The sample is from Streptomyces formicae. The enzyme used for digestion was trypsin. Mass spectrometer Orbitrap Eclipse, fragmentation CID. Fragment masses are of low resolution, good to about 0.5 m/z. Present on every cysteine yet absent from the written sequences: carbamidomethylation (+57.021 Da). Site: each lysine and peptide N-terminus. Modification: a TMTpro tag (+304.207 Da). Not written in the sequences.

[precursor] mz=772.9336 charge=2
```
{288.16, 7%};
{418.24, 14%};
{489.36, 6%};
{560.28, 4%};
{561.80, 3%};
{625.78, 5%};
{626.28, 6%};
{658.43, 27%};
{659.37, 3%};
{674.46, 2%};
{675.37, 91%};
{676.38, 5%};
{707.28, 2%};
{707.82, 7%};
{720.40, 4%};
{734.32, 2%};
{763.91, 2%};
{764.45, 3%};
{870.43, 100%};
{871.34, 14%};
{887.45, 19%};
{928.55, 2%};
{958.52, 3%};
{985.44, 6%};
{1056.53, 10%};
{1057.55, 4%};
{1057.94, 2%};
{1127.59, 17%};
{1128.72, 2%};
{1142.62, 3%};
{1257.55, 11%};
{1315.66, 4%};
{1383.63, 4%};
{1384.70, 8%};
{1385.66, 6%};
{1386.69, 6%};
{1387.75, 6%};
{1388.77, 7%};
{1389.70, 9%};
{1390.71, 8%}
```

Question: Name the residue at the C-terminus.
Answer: Arginine, R.

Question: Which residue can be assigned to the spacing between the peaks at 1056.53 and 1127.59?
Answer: The spacing comes out at 71.06. That corresponds to alanine (A), residue mass 71.04.

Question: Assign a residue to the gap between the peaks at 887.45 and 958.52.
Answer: Measured gap 71.07 versus residue mass 71.04: a match to alanine (A).

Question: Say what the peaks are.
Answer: 288.16 = y2 +LR, 658.43 = y6, 870.43 = y8 +PD, 985.44 = y9 +D, 1056.53 = y10 +A, 1127.59 = y11 +A, 418.24 = b1 +L, 489.36 = b2 +A, 560.28 = b3 +A, 675.37 = b4 +D, 887.45 = b6 +PD, 958.52 = b7 +A, 1057.55 = b8 +V, 1257.55 = b10 +AE, 763.91 = precursor-H2O^2, 659.37 = y6 M+1, 676.38 = b4 M+1, 871.34 = y8 M+1

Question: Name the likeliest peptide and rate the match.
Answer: LAADPDAVAELR
Confidence: very strong, 99%
Alternative assignments: -